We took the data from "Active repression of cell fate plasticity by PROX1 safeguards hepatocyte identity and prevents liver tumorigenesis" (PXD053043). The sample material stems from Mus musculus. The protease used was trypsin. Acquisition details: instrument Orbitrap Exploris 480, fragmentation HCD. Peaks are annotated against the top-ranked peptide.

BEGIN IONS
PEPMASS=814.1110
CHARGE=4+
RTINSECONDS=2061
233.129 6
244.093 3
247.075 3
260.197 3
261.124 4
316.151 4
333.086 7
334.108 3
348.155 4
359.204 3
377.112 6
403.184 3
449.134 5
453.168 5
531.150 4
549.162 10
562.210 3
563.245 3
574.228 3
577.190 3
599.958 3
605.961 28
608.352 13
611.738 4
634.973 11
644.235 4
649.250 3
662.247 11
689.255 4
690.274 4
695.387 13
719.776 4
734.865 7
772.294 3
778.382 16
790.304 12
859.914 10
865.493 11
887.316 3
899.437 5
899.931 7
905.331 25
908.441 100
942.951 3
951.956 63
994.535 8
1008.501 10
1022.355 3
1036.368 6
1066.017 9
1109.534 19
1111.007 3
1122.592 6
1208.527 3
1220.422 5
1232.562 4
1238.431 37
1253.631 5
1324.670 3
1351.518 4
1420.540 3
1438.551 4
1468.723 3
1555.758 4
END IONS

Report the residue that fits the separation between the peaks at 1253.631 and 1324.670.
The residue mass of alanine (A) is 71.037, which matches the gap of 71.039.

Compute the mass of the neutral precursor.
3252.415 Da, where the mass equals 4 times (m/z − 1.00728).

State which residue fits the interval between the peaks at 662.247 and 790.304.
The gap is 128.057, which matches glutamine (Q), residue mass 128.059.

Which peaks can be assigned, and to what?
internal-PY-CO	233.129
internal-QD	244.093
internal-DM	247.075
y2	260.197
internal-PY	261.124
internal-SDI	316.151
internal-C(cam)GD	333.086
internal-DMS	334.108
internal-SPY	348.155
b3	377.112
internal-SDIS	403.184
internal-DMSD	449.134
b5-H2O	531.150
b5	549.162
internal-PYSGSA	563.245
y17+++	605.961
y5	608.352
y18+++	634.973
b6-H2O	644.235
b6	662.247
y6	695.387
y14++	734.865
b7-H2O	772.294
y15++	778.382
b7	790.304
y16++	859.914
y8	865.493
b8-H2O	887.316
y17-H2O++	899.437
y17-NH3++	899.931
b8	905.331
y17++	908.441
y18-H2O++	942.951
y18++	951.956
y9	994.535
y19++	1008.501
b9	1036.368
y20++	1066.017
y21++	1109.534
y10	1122.592
b11-H2O	1220.422
y23++	1232.562
b11	1238.431
y11	1253.631
y12	1324.670
b12	1351.518
b13-H2O	1420.540
b13	1438.551
y14	1468.723
y15	1555.758

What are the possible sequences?
SEC(cam)GDLQDMSDISPYSGSAMQEGLSPNHLK [99%]

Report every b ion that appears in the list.
b3, b5, b6, b7, b8, b9, b11, b12 and b13.